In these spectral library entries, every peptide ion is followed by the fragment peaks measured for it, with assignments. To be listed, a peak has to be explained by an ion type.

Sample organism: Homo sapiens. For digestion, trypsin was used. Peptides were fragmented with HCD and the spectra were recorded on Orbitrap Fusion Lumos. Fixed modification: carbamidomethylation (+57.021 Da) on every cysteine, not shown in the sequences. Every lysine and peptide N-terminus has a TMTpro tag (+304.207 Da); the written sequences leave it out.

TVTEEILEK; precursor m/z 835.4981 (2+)
(305.214 248) <intact tag>
(360.140 24) <int. TEE>
(378.267 61) <a1>
(406.262 545) <b1>
(451.320 704) <y1>
(459.209 21) <int. VTEE>
(477.336 73) <a2>
(487.320 89) <b2-H2O>
(505.331 391) <b2>
(562.351 88) <y2-H2O>
(578.384 31) <a3>
(580.363 520) <y2>
(588.367 27) <b3-H2O>
(606.378 226) <b3>
(693.447 660) <y3>
(707.426 41) <a4>
(717.409 63) <b4-H2O>
(735.421 347) <b4>
(806.531 361) <y4>
(826.492 273) <prec-H2O 2+>
(864.464 1000) <b5>
(917.567 32) <y5-H2O>
(935.574 254) <y5>
(949.553 117) <a6>
(959.535 25) <b6-H2O>
(977.548 954) <b6>
(1046.608 39) <y6-H2O>
(1062.635 36) <a7>
(1064.616 182) <y6>
(1090.632 631) <b7>
(1147.655 32) <y7-H2O>
(1165.664 408) <y7>
(1191.679 39) <a8>
(1219.675 602) <b8>
(1264.732 265) <y8>
Probability: 99%

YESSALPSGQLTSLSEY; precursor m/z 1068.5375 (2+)
(171.076 15) <int. TS-H2O>
(173.128 21) <int. SL-CO>
(182.081 19) <y1>
(185.092 21) <int. PS>
(186.087 12) <int. GQ>
(189.087 33) <int. TS>
(197.128 11) <int. LT-H2O>
(201.123 21) <int. SL>
(215.139 11) <int. LT>
(217.082 56) <int. ES>
(293.113 46) <y2-H2O>
(305.215 18) <intact tag>
(370.172 192) <int. PSGQ>
(380.144 12) <y3-H2O>
(389.203 16) <int. TSLS>
(398.156 15) <y3>
(468.278 49) <b1>
(483.256 68) <int. PSGQL>
(584.304 47) <int. PSGQLT>
(597.320 51) <b2>
(684.352 34) <b3>
(743.388 12) <a4>
(753.375 18) <b4-H2O>
(771.385 102) <b4>
(812.407 16) <y7>
(814.427 43) <a5>
(824.411 70) <b5-H2O>
(842.421 445) <b5>
(927.511 75) <a6>
(937.496 20) <b6-H2O>
(955.505 1000) <b6>
(1052.555 11) <b7>
(1121.587 11) <b8-H2O>
(1139.589 30) <b8>
(1181.569 32) <y11>
(1196.612 34) <b9>
(1296.668 13) <a10>
(1324.670 90) <b10>
(1437.753 31) <b11>
(1538.801 17) <b12>
(1607.826 11) <b13-H2O>
Probability: 99%